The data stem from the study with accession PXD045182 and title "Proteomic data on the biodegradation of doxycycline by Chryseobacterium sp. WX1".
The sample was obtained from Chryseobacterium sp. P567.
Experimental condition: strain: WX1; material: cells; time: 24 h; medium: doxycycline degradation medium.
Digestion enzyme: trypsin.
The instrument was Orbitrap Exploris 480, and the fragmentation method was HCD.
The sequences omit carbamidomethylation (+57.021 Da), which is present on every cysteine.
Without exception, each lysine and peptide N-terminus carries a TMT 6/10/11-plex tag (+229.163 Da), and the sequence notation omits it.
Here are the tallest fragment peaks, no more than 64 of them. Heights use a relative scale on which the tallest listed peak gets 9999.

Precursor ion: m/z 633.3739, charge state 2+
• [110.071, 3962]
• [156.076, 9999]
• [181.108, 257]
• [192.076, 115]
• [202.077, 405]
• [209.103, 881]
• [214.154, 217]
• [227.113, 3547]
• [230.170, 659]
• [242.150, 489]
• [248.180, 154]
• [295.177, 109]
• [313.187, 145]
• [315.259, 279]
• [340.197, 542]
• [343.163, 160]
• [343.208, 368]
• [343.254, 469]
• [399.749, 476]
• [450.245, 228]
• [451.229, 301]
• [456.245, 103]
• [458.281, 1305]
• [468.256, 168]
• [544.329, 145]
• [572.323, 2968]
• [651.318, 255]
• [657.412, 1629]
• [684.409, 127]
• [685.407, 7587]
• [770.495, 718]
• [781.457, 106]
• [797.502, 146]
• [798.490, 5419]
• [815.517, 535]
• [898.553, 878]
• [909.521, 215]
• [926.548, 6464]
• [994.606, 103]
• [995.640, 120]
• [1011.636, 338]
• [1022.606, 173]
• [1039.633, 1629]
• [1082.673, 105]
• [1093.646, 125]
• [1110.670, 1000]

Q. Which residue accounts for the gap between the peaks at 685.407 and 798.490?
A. Observed difference: 113.083. Matching residue: leucine or isoleucine (L/I). Residue mass: 113.084.

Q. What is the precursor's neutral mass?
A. From (m/z − 1.00728) × 2 we get 1264.733 Da.

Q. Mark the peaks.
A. 156.076 [y1+]; 227.113 [y2+]; 340.197 [y3+]; 468.256 [y4+]; 343.254 [b1+]; 458.281 [b2+]; 572.323 [b3+]; 685.407 [b4+]; 798.490 [b5+]; 926.548 [b6+]; 1039.633 [b7+]; 1110.670 [b8+]; 209.103 [y2-H2O+]; 450.245 [y4-H2O+]; 451.229 [y4-NH3+]; 781.457 [b5-NH3+]; 909.521 [b6-NH3+]; 1022.606 [b7-NH3+]; 1093.646 [b8-NH3+]; 315.259 [a1+]; 544.329 [a3+]; 657.412 [a4+]; 770.495 [a5+]; 898.553 [a6+]; 1011.636 [a7+]; 1082.673 [a8+]; 214.154 [internal-IQ-CO]; 242.150 [internal-IQ]; 313.187 [internal-QIA]; 343.163 [internal-DNL]; 456.245 [internal-DNLI]; 110.071 [H immonium]; 230.170 [tag ion]

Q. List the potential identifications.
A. IDNLIQIAH
Certainty: 99%
Other candidates: none

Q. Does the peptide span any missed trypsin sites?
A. No, none.